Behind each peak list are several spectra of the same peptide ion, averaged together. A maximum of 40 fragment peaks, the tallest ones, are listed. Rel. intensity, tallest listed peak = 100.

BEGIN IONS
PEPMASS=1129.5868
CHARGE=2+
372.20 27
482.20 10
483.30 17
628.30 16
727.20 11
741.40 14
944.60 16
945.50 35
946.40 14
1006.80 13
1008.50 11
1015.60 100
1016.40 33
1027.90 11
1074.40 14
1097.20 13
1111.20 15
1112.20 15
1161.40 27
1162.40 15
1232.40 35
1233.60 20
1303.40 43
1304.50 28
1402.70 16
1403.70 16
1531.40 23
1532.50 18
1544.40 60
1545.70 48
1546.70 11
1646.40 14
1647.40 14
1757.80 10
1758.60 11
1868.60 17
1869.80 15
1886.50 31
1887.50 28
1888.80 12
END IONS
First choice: LDAALQDEVAASEGFLKQPAGK (99%)
Mods: none; Share of listed intensity explained: 69%; Cleavages seen: 14 of 21; Protein match: Lysine/arginine/ornithine-binding periplasmic protein (argT, P09551); Protein positions: 177-198; Protein's organism: Escherichia coli; Order not fixed by the main ion series: L1-D2, L5-Q6, G14-F15, K17-Q18, P19-A20, G21-K22
Annotation: 372.20 (y4+); 628.30 (y6+); 741.40 (y7+); 945.50 (y9+); 1074.40 (y10+); 1161.40 (y11+); 1232.40 (y12+); 1303.40 (y13+); 1402.70 (y14+); 1531.40 (y15+); 1646.40 (y16+); 944.60 (y18++); 1015.60 (y20++); 727.20 (b7+); 1097.20 (b11+); 1886.50 (b18+); 1027.90 (b20++); 1868.60 (b18-H2O+); 946.40 (y9+ isotope); 1162.40 (y11+ isotope); 1233.60 (y12+ isotope); 1304.50 (y13+ isotope); 1403.70 (y14+ isotope); 1532.50 (y15+ isotope); 1647.40 (y16+ isotope); 1887.50 (b18+ isotope)

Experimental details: The sample analysed here came from Escherichia coli. Fragmentation: CID. The fragment scans are low resolution (about ±0.5 m/z).